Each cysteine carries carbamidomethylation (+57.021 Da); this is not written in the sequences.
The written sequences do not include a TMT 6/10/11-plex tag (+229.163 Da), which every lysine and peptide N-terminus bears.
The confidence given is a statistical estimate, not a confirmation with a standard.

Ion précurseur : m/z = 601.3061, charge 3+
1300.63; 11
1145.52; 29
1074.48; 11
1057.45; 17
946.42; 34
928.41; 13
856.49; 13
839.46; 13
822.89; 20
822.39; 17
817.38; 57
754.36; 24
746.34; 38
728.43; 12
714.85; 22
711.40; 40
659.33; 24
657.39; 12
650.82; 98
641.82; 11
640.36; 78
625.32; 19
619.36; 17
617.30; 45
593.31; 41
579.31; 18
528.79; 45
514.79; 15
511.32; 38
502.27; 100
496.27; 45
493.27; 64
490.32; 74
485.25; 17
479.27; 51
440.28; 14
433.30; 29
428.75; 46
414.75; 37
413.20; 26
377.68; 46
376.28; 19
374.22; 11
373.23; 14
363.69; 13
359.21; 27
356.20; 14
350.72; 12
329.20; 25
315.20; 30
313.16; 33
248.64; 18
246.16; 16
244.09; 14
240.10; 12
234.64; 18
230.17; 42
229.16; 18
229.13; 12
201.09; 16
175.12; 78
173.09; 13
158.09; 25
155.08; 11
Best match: ARAEAQEAEDQQAR (near certain, 99%)
Modifications: only the fixed ones | Mass error: +2.6 ppm | Explained intensity: 64% | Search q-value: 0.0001 | Protein: ProSAAS (Pcsk1n, Q9QXV0) | Position in protein: 91-104 | Taxon: Mus musculus
Annotated peaks: {"175.12": "y1", "246.16": "y2", "374.22": "y3", "502.27": "y4", "617.30": "y5", "746.34": "y6", "817.38": "y7", "946.42": "y8", "1074.48": "y9", "1145.52": "y10", "229.16": "b2^2", "657.39": "b4", "329.20": "b4^2", "728.43": "b5", "856.49": "b6", "428.75": "b6^2", "493.27": "b7^2", "528.79": "b8^2", "593.31": "b9^2", "1300.63": "b10", "650.82": "b10^2", "714.85": "b11^2", "158.09": "y1-NH3", "229.13": "y2-NH3", "485.25": "y4-NH3", "928.41": "y8-H2O", "1057.45": "y9-NH3", "440.28": "b2-NH3", "511.32": "b3-NH3", "640.36": "b4-NH3", "711.40": "b5-NH3", "356.20": "b5-NH3^2", "839.46": "b6-NH3", "641.82": "b10-H2O^2", "173.09": "int AE-CO", "201.09": "int AE", "244.09": "int DQ", "230.17": "intact tag"}
Probable second peptide in the scan: EHEEAENNEGGK, charge 3, m/z 600.97; its peaks: y1 376.28, y2 433.30, y3 490.32, b2 496.27, y4 619.36, b3 625.32, b4 754.36

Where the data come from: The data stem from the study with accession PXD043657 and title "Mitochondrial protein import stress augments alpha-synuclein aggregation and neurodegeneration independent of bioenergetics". Sample origin: Mus musculus. Sample details: material: spinal cord, Triton X-100 insoluble fraction; extract: 0.5% Triton X-100 insoluble fraction. Cleavage enzyme: trypsin. Note that the instrument was Orbitrap Fusion Lumos.